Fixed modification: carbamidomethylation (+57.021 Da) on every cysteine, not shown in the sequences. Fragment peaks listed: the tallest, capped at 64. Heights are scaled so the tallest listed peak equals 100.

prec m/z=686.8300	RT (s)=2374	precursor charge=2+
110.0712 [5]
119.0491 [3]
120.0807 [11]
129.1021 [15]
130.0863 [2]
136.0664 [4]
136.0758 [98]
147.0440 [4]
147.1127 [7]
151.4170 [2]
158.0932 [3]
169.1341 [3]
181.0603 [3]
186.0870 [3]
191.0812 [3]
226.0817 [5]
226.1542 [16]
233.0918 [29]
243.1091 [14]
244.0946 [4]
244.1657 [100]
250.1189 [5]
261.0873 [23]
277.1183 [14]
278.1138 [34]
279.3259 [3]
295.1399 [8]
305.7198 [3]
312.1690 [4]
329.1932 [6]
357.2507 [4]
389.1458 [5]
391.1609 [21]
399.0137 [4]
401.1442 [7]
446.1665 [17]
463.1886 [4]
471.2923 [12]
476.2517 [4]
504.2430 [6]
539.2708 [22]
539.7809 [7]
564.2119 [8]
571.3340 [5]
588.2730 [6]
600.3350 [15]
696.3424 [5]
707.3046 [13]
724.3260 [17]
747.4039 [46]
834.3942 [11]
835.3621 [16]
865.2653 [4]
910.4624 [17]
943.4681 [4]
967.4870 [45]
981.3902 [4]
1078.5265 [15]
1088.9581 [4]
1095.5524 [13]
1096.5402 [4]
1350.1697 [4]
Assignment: YNQGYFENIPK (near certain)
Modifications: none
Precursor error: -0.3 ppm
Share of listed intensity explained: 74%
From protein: Stabilizer of axonemal microtubules 4 (SAXO4, Q7Z5V6)
Protein's organism: Homo sapiens
Matched peaks:
mz,ion
120.0807,Imm-F
129.1021,y1-H2O
130.0863,y1-NH3
136.0758,Imm-Y
147.1127,y1
158.0932,QG-CO internal
186.0870,QG internal
226.0817,EN-H2O internal
226.1542,y2-H2O
243.1091,NQ internal
244.0946,EN internal
244.1657,y2
250.1189,a2
261.0873,b2-NH3
277.1183,FE internal
278.1138,b2
357.2507,y3
389.1458,b3-NH3
391.1609,FEN internal
446.1665,b4-NH3
463.1886,b4
471.2923,y4
504.2430,FENI internal
539.2708,y9-H2O++
600.3350,y5
747.4039,y6
910.4624,y7
967.4870,y8
1078.5265,y9-NH3
1095.5524,y9

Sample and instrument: The sample was sourced from Homo sapiens. The technique used to fragment the peptides was HCD.